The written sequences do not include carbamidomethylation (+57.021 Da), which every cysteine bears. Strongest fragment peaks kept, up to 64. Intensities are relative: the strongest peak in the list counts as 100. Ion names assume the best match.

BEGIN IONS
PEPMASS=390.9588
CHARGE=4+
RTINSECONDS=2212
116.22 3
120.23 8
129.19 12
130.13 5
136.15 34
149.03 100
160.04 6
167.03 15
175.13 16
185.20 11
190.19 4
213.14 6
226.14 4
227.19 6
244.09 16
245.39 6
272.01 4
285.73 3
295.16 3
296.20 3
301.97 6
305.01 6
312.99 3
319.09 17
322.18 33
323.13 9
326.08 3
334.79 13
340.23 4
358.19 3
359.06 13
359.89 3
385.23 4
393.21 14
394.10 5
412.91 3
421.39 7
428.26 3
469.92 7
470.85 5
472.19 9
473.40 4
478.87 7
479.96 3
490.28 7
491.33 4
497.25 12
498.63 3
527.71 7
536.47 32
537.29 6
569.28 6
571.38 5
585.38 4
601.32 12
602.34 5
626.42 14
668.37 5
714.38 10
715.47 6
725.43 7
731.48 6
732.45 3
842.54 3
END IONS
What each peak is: y1 +R 175.13, y2 +F 322.18, y3 +A 393.21, y4 +P 490.28, b2 +SR 244.09, b5 +LDE 601.32, b6 +L 714.38, b7 +K 842.54, b8(2+) +N 478.87, b9(2+) +D 536.47, b2-H2O 226.14, b3-NH3 340.23, b4 or y4-H2O 472.19, imm. F 120.23, y3 iso1 394.10, b5 iso1 602.34, b6 iso1 715.47
Proposed peptide: SRLDELKNDPAFR
Probability: 99%
Monoisotopic mass: 1559.8056 Da; Precursor mass error: +0.3 ppm; Intensity explained: 31%; Backbone bonds with an ion: 9 of 12; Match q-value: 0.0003; From protein: Uncharacterized protein (BK022_06060, A0A1S1P6Y5); Residues: 2-14; Neutral mass: 1559.806 Da; Order not fixed by the main ion series: S1-R2, L3-E5

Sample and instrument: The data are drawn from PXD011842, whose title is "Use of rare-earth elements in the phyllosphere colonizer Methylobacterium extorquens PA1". The sample under study is from Methylorubrum extorquens PA1. The digest was prepared with trypsin. Fragmentation: HCD; instrument: Orbitrap Fusion. Fragments were measured at unit resolution, so match them within 0.5 m/z.